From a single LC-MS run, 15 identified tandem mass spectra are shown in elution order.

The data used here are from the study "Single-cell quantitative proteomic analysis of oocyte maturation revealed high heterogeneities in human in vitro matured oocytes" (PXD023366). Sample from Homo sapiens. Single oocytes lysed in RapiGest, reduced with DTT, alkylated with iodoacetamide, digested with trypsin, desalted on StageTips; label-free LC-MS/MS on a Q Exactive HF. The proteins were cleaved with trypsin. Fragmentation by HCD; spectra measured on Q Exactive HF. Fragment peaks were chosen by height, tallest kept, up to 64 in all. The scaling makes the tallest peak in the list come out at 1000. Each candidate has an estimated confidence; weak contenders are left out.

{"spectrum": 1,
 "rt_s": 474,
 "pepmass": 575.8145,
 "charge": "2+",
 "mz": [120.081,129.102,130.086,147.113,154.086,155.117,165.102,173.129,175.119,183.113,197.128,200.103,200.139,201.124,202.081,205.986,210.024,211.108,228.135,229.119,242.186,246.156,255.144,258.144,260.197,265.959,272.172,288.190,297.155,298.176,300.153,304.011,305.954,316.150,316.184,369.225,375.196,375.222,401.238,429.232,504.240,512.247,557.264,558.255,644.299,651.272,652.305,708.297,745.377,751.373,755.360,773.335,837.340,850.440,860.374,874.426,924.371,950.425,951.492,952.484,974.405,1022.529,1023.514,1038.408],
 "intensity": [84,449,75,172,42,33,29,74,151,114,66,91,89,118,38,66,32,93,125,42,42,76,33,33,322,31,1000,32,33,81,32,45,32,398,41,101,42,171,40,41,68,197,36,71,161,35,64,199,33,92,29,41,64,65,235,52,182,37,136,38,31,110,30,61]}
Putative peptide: KATVVYQGER
Confidence: strong, 90%
Explained intensity: 12%
Peak annotations: 175.119 y1, 183.113 b2-17, 200.139 b2, 652.305 y5, 751.373 y6, 850.440 y7, 951.492 y8, 1022.529 y9
Likely interfering peptide: LNSEGM[Oxidation]EEAR, 2+, precursor 576.26. Ions: 228.135 b2, 246.156 y2, 375.196 y3, 504.240 y4, 651.272 y5, 708.297 y6, 837.340 y7, 924.371 y8

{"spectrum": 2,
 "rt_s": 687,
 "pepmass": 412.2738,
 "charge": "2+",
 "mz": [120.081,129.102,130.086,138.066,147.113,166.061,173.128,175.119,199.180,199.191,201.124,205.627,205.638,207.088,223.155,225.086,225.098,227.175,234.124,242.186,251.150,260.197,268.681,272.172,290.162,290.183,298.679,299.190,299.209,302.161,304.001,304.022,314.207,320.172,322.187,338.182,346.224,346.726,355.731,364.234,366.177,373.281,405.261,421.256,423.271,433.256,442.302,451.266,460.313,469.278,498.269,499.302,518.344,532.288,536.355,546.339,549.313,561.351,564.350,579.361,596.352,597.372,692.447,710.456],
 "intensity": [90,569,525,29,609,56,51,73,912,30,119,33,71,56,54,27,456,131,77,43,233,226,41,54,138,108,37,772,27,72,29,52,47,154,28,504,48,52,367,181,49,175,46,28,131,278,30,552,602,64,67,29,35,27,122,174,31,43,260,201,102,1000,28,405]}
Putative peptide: ILHSLLK
Confidence: strong, 95%
Explained intensity: 87%
Peak annotations: 129.102 y1-18, 130.086 y1-17, 147.113 y1, 173.128 internal SL-28, 199.180 a2, 201.124 internal SL, 207.088 internal HS-18, 223.155 internal LH-28, 225.098 internal HS, 227.175 b2, 242.186 y2-18, 251.150 internal LH, 260.197 y2, 290.183 y5-18^2, 299.190 y5^2, 314.207 internal SLL, 320.172 internal LHS-18, 338.182 internal LHS, 346.224 b3-18, 346.726 y6-18^2, 355.731 y6^2, 364.234 b3, 373.281 y3, 423.271 a4, 433.256 b4-18, 442.302 y4-18, 451.266 b4, 460.313 y4, 536.355 a5, 546.339 b5-18, 564.350 b5, 579.361 y5-18, 597.372 y5, 692.447 y6-18, 710.456 y6

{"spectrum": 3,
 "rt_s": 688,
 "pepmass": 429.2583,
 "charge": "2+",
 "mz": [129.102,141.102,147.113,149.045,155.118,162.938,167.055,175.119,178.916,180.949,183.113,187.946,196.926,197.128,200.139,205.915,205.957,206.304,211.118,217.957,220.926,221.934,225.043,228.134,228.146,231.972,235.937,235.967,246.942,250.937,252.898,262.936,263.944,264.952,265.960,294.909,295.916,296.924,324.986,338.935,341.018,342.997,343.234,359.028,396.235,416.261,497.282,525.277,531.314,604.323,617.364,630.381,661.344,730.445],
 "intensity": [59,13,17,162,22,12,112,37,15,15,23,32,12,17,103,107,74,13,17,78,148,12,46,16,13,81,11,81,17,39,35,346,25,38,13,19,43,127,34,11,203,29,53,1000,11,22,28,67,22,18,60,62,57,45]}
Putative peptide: NIVSTPVK
Confidence: strong, 90%
Explained intensity: 9%
Peak annotations: 129.102 y1-18, 147.113 y1, 200.139 a2, 228.134 b2, 343.234 y3, 531.314 y5, 630.381 y6

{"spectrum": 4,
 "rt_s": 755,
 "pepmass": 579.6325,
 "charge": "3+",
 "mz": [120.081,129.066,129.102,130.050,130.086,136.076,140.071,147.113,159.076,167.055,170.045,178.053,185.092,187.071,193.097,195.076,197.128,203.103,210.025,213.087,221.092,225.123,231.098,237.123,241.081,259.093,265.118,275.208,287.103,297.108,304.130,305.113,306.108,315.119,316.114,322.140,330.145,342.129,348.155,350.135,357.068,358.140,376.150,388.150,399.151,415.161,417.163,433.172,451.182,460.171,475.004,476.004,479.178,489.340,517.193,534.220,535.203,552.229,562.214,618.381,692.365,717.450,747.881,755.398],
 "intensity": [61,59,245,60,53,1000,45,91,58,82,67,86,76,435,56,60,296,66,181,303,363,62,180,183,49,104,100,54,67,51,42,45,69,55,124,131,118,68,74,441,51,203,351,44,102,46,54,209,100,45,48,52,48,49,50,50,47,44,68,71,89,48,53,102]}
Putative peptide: [Gln->pyro-Glu]-QIESGHQQEVETLKK
Confidence: strong, 90%
Explained intensity: 14%
Peak annotations: 129.102 y1-18, 130.086 y1-17, 147.113 y1, 197.128 a2, 225.123 b2, 275.208 y2, 489.340 y4, 618.381 y5, 692.365 y12^2, 717.450 y6, 747.881 y13-18^2

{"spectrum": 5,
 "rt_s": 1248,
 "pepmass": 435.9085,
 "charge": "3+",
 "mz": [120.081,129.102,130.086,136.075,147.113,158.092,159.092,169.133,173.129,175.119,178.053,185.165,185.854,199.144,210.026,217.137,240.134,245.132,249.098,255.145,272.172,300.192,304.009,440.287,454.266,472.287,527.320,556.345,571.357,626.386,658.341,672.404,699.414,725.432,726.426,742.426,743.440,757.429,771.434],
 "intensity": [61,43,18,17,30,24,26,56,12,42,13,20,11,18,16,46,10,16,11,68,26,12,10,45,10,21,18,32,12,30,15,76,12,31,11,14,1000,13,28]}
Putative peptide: NALQHWPALQK
Confidence: strong, 90%
Explained intensity: 10%
Peak annotations: 129.102 y1-18, 130.086 y1-17, 147.113 y1, 158.092 a2, 159.092 Imm-W, 556.345 y5, 742.426 y6

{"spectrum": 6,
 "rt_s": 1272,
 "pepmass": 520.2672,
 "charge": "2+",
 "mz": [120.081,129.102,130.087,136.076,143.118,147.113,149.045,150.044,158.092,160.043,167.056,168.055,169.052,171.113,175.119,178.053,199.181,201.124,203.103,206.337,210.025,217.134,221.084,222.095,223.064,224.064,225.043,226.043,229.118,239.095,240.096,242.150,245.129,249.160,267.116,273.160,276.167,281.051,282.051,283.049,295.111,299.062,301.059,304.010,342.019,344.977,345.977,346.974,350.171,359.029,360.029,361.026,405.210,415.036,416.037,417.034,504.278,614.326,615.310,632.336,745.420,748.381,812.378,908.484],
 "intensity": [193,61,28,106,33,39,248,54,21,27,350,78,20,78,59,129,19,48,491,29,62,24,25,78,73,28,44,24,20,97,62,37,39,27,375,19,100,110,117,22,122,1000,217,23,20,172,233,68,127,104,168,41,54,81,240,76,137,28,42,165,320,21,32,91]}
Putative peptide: MYLQVETR
Confidence: very strong, 99%
Explained intensity: 23%
Peak annotations: 136.076 Imm-Y, 158.092 y1-17, 175.119 y1, 267.116 a2, 276.167 y2, 295.111 b2, 405.210 y3, 504.278 y4, 614.326 y5-18, 615.310 y5-17, 632.336 y5, 745.420 y6, 908.484 y7

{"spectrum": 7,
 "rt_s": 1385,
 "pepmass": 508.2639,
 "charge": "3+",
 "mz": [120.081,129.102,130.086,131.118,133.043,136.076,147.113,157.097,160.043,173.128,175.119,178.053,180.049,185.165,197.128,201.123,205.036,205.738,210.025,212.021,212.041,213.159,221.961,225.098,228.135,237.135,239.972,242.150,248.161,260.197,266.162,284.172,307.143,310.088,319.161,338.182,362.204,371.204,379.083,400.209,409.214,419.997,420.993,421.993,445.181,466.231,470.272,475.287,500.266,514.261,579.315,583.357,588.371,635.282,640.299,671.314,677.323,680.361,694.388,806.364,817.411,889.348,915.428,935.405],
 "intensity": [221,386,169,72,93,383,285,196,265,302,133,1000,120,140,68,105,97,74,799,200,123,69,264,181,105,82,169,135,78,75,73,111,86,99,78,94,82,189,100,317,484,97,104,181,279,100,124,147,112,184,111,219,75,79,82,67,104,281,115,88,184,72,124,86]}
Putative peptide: VREEYEEILNTK
Confidence: very strong, 99%
Explained intensity: 21%
Peak annotations: 120.081 b2-17^2, 129.102 y1-18, 130.086 y1-17, 136.076 Imm-Y, 147.113 y1, 248.161 y2, 362.204 y3, 475.287 y4, 514.261 b4, 588.371 y5, 677.323 b5, 806.364 b6, 935.405 b7

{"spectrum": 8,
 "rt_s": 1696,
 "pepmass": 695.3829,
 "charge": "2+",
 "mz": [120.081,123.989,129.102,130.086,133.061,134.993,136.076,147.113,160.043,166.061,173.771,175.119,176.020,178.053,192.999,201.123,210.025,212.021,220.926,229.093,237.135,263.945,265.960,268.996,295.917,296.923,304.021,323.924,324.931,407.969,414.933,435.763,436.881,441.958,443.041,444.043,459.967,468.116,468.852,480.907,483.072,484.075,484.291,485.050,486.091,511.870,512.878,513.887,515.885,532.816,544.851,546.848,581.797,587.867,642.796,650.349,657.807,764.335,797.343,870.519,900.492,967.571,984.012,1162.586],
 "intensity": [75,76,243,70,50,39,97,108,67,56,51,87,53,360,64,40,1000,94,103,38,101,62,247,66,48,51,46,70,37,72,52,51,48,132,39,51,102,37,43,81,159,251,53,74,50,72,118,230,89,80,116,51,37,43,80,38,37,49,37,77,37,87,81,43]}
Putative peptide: VKDFHINFLEK
Confidence: strong, 90%
Explained intensity: 11%
Peak annotations: 120.081 Imm-F, 129.102 y1-18, 130.086 y1-17, 147.113 y1, 581.797 y9^2, 650.349 y5, 900.492 y7, 1162.586 y9

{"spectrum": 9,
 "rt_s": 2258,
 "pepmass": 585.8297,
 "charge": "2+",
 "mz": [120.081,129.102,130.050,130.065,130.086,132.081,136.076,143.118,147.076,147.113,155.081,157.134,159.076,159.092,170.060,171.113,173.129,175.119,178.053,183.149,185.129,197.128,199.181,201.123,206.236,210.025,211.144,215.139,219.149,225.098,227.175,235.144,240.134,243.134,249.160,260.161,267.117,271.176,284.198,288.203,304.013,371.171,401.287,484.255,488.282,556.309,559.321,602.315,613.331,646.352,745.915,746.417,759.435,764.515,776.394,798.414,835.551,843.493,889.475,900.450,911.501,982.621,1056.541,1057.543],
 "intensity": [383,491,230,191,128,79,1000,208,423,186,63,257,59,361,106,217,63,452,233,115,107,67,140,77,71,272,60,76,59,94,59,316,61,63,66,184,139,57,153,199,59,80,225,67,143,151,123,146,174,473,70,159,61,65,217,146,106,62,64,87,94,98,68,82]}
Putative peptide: IAKDPSWIIQ
Confidence: very strong, 99%
Explained intensity: 25%
Peak annotations: 130.050 y1-17, 147.076 y1, 157.134 a2, 159.092 Imm-W, 185.129 b2, 243.134 y2-17, 260.161 y2, 371.171 internal PSW, 484.255 internal PSWI, 559.321 y4, 646.352 y5, 798.414 b7, 911.501 b8
Likely interfering peptide: YVGGQEHFAHLLILR, 3+, precursor 584.99. Ions: 175.119 y1, 288.203 y2, 401.287 y3, 764.515 y6, 835.551 y7, 982.621 y8

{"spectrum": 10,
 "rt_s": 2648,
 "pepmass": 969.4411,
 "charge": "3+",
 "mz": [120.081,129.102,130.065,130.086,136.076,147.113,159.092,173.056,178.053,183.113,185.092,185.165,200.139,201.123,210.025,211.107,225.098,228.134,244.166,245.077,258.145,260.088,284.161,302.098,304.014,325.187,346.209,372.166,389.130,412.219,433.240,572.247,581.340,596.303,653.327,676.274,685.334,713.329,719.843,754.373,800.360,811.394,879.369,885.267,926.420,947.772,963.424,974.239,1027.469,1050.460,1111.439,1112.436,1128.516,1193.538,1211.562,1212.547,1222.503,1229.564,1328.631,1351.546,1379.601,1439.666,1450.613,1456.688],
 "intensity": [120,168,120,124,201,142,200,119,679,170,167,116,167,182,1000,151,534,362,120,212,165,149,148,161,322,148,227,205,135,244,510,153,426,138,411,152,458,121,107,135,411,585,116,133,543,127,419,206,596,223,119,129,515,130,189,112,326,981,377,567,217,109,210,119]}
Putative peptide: SPVQC[Carbamidomethyl]IDYSGDEVQVTTTDGTGYSAQK
Confidence: very strong, 99%
Explained intensity: 69%
Peak annotations: 129.102 y1-18, 130.086 y1-17, 136.076 Imm-Y, 147.113 y1, 173.056 internal GD, 183.113 internal VT-18, 185.092 b2, 200.139 internal VQ-28, 201.123 internal VT, 228.134 internal VQ, 245.077 internal DE, 258.145 y2-17, 260.088 internal SGD, 284.161 b3, 302.098 internal GDE, 325.187 internal PVQ, 346.209 y3, 389.130 internal SGDE, 412.219 b4, 433.240 y4, 572.247 b5, 596.303 y5, 653.327 y6, 685.334 b6, 713.329 internal PVQC[Carbamidomethyl]ID, 719.843 y14-18^2, 754.373 y7, 800.360 b7, 811.394 y8, 926.420 y9, 963.424 b8, 1027.469 y10, 1050.460 b9, 1128.516 y11, 1211.562 y12-18, 1212.547 y12-17, 1222.503 b11, 1229.564 y12, 1328.631 y13, 1351.546 b12, 1439.666 y14-17, 1450.613 b13, 1456.688 y14

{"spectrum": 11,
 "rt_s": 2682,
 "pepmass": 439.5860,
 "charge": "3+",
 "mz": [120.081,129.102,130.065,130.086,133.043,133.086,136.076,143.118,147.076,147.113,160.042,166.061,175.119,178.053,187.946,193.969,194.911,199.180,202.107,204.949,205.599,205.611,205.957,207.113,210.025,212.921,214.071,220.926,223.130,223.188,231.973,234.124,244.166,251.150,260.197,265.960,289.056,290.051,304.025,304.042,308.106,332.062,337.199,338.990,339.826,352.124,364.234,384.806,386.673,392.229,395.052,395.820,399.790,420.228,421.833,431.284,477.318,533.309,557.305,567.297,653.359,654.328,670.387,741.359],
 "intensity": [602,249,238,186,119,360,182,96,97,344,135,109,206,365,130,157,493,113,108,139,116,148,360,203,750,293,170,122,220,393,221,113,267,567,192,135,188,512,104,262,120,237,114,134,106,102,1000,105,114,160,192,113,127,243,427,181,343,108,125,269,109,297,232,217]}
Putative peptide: IHLLVSSFC[Carbamidomethyl]LK
Confidence: very strong, 99%
Explained intensity: 32%
Peak annotations: 120.081 Imm-F, 129.102 y1-18, 130.086 y1-17, 133.043 Imm-C(cam), 147.113 y1, 202.107 y3-17^2, 251.150 b2, 260.197 y2, 364.234 b3, 420.228 y3, 477.318 b4, 567.297 y4, 654.328 y5, 741.359 y6

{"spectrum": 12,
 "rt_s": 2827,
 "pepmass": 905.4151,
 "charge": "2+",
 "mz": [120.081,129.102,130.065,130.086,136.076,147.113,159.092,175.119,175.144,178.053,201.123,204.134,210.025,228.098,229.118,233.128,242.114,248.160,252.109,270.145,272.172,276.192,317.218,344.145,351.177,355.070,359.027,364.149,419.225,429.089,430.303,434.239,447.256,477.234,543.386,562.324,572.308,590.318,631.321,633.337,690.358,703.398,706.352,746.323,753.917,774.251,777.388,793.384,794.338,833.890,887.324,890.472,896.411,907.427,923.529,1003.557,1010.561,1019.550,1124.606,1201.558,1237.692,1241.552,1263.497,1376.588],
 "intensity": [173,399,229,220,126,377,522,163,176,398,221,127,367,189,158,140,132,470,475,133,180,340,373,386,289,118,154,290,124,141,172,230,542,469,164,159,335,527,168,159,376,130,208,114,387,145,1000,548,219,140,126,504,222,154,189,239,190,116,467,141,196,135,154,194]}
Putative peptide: SGPYGFHEMQELWTK
Confidence: very strong, 99%
Explained intensity: 21%
Peak annotations: 120.081 Imm-F, 129.102 y1-18, 130.086 y1-17, 136.076 Imm-Y, 147.113 y1, 159.092 Imm-W, 242.114 b3, 248.160 y2, 434.239 y3, 746.323 b7, 896.411 prec-18^2, 1201.558 y9, 1263.497 b11, 1376.588 b12

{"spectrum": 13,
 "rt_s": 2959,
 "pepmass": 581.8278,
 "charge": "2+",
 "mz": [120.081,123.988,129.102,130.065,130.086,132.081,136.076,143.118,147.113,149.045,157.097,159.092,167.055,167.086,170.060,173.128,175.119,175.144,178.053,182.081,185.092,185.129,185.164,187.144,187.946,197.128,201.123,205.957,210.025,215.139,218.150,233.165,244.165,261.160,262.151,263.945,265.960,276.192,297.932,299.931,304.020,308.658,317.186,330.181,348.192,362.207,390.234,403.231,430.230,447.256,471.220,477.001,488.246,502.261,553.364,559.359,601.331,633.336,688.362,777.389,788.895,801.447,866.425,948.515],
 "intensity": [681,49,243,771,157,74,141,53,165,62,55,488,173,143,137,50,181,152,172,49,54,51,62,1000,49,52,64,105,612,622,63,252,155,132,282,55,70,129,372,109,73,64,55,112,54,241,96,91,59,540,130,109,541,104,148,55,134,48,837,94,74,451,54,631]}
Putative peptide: TLFLSIPESR
Confidence: very strong, 99%
Explained intensity: 49%
Peak annotations: 120.081 Imm-F, 173.128 internal LS-28, 175.119 y1, 187.144 a2, 197.128 b2-18, 201.123 internal LS, 215.139 b2, 233.165 internal LF-28, 261.160 internal LF, 262.151 y2, 330.181 internal FLS-18, 348.192 internal FLS, 362.207 b3, 471.220 y4-17, 488.246 y4, 601.331 y5, 688.362 y6, 801.447 y7, 948.515 y8

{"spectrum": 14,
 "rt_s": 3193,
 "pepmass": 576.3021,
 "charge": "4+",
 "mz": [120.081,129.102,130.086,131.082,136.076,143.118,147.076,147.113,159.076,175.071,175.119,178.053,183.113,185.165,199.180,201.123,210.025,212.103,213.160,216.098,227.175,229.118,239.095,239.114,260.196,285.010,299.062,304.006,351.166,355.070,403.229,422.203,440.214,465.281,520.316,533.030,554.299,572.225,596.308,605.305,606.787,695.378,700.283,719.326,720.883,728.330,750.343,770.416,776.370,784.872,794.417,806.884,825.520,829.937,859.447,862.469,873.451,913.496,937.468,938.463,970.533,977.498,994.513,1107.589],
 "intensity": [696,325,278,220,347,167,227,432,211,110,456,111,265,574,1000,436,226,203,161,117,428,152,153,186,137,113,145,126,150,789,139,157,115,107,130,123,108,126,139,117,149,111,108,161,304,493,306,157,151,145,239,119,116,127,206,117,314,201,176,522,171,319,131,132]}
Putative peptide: EVASAVSAFGYLHSISGITQHK
Confidence: strong, 90%
Explained intensity: 29%
Peak annotations: 120.081 Imm-F, 129.102 y1-18, 130.086 y1-17, 136.076 Imm-Y, 147.113 y1, 201.123 a2, 229.118 b2, 440.214 b5-18, 554.299 y10^2, 720.883 y13^2, 770.416 y7, 794.417 y14^2, 829.937 y15^2, 873.451 y16^2, 970.533 y9, 1107.589 y10

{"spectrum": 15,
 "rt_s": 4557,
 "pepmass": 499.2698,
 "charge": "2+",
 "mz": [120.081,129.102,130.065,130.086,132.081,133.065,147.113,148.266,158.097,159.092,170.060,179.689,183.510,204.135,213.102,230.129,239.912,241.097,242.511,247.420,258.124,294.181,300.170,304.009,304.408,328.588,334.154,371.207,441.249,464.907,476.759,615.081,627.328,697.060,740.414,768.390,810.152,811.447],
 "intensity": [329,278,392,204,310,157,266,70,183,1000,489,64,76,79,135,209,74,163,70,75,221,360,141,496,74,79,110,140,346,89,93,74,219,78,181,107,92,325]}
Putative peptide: WALWFFK
Confidence: very strong, 99%
Explained intensity: 55%
Peak annotations: 120.081 Imm-F, 129.102 y1-18, 130.086 y1-17, 147.113 y1, 159.092 Imm-W, 230.129 a2, 258.124 b2, 294.181 y2, 300.170 internal LW, 334.154 internal WF, 371.207 b3, 441.249 y3, 627.328 y4, 740.414 y5, 811.447 y6